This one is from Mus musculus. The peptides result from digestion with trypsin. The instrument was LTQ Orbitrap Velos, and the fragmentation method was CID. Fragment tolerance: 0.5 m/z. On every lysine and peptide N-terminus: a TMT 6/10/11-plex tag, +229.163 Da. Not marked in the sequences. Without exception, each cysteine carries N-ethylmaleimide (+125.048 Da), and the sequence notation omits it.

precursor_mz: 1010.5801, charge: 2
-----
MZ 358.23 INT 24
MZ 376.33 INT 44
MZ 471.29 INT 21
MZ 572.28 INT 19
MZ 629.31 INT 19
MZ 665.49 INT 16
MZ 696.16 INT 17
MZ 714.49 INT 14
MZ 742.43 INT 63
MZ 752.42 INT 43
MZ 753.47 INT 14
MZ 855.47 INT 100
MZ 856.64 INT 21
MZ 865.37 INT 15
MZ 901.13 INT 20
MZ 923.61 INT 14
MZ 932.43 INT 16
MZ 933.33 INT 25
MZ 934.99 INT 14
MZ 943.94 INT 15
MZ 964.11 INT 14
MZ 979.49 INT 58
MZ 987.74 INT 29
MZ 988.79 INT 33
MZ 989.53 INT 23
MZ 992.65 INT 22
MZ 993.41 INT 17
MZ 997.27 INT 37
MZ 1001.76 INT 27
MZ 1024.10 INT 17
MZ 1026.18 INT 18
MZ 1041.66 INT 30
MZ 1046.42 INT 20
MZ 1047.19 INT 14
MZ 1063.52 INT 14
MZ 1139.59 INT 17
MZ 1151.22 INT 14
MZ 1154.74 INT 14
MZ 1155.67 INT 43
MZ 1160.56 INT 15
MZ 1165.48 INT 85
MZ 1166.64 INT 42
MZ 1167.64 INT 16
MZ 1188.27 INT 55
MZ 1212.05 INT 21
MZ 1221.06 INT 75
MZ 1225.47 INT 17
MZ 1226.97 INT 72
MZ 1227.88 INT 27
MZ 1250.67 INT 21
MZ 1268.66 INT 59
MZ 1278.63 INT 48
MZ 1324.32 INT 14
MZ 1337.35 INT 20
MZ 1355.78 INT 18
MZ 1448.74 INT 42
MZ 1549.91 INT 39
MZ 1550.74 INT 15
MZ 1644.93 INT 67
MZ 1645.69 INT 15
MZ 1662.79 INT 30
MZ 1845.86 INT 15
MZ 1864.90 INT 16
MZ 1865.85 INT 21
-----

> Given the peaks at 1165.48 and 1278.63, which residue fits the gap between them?
The observed gap, 113.15, agrees with the residue mass of leucine or isoleucine (L/I), 113.08.

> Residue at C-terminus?
K (lysine).

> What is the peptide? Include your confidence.
QITGLLWNLSSSDK (confidence 0.99)

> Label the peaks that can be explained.
358.23: b1, 376.33: y1, 471.29: b2, 572.28: b3, 629.31: b4, 665.49: y4, 714.49: a5, 742.43: b5, 752.42: y5, 753.47: y5 isotope, 855.47: b6, 856.64: b6 isotope, 865.37: y6, 979.49: y7, 1001.76: precursor-18^2, 1041.66: b7, 1155.67: b8, 1165.48: y8, 1166.64: y8 isotope, 1250.67: b9-18, 1268.66: b9, 1278.63: y9, 1355.78: b10, 1448.74: y11, 1549.91: y12, 1550.74: y12 isotope, 1644.93: b13, 1662.79: y13

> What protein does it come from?
Plakophilin-2 (Pkp2, Q9CQ73), residues 415 to 428.

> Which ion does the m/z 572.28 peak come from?
Identity of m/z 572.28: b3 - the first 3 residues (QIT), charge 1+.

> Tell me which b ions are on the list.
b1, b2, b3, b4, b5, b6, b7, b8, b9, b10 and b13.

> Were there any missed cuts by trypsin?
Zero missed sites.